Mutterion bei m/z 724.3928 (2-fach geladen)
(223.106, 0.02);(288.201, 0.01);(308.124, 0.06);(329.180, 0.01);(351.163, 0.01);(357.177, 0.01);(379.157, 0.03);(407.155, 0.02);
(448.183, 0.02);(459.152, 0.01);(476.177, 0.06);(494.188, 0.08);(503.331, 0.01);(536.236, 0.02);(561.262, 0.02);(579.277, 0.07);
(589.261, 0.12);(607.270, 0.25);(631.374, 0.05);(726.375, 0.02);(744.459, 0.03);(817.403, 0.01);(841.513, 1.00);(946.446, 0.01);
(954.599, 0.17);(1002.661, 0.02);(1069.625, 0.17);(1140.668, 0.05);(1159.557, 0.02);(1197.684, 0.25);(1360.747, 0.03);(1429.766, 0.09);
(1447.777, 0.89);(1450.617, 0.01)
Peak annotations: {"223.106": "a2", "288.201": "y2", "308.124": "b3", "351.163": "a4", "357.177": "internal GADL", "379.157": "b4", "407.155": "internal YGAD", "476.177": "b5-H2O", "494.188": "b5", "579.277": "a6", "589.261": "b6-H2O", "607.270": "b6", "631.374": "y4", "744.459": "y5", "817.403": "b8", "841.513": "y6", "946.446": "b9", "954.599": "y7", "1069.625": "y8", "1140.668": "y9", "1197.684": "y10", "1360.747": "y11", "1447.777": "prec"}
ID: SYGADLPLEK(+86.04)LR
P(correct): 90%
Modified residues: hydroxyisobutyrylation on K10
Elemental formula: C65H106N16O21
Calculated monoisotopic mass: 1446.7718 Da
Precursor error: -0.6 ppm
Cleavages seen: 10 of 11
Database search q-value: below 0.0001
Organism: Mus musculus
Measured neutral mass: 1446.771 Da

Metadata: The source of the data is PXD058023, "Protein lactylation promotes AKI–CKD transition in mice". Sample species: Mus musculus. Conditions of this sample: material: kidney. Digestion of the proteins employed trypsin. Source instrument: timsTOF Pro. The peak lists were processed by MaxQuant, which moves fragments of known charge to their 1+ m/z.